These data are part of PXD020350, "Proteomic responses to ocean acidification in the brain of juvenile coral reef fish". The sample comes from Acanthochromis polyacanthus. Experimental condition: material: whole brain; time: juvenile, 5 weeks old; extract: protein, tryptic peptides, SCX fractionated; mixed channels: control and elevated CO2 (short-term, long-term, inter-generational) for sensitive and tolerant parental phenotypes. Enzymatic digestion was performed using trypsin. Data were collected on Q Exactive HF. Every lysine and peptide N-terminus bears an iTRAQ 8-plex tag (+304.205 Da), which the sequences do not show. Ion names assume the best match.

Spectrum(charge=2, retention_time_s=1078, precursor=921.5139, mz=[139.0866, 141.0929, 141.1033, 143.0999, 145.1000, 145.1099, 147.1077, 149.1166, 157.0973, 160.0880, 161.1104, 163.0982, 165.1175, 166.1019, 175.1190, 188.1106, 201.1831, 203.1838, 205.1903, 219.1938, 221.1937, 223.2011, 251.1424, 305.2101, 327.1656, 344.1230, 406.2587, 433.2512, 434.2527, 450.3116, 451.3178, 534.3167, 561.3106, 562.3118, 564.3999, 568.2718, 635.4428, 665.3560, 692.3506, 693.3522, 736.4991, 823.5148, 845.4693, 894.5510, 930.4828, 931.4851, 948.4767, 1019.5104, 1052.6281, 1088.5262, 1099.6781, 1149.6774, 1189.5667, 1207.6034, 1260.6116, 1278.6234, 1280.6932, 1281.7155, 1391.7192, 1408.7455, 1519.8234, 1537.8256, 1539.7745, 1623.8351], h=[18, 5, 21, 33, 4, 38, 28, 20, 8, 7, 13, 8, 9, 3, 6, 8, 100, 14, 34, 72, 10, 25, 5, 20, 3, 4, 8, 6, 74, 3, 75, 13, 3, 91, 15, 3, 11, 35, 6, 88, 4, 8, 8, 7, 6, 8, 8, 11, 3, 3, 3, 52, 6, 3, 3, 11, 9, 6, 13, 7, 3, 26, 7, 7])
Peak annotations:
y1 +K: 451.32
y2 +I: 564.40
y3 +A: 635.44
y5 +ST: 823.51
y6 +A: 894.55
y8 +GT: 1052.63
y9 +P: 1149.68
y10 +M: 1280.69
b1 +E: 434.25
b2 +Q: 562.31
b3 +M: 693.35
b6 +PGT: 948.48
b7 +A: 1019.51
b9 +ST: 1207.60
b10 +A: 1278.62
b11 +I: 1391.72
b8-18: 1088.53
b9-18: 1189.57
b10-18: 1260.61
a1: 406.26
a2: 534.32
a3: 665.36
internal PGTA: 327.17
cleaved tag: 305.21
Candidate sequences:
* EQMPGTASTAIK - 0.99
Modifications: only the fixed ones; Formula: C65[13C]14H136N20[15N]2O25S; Error: -2.5 ppm; Cleavages seen: 9 of 11; Protein's organism: Acanthochromis polyacanthus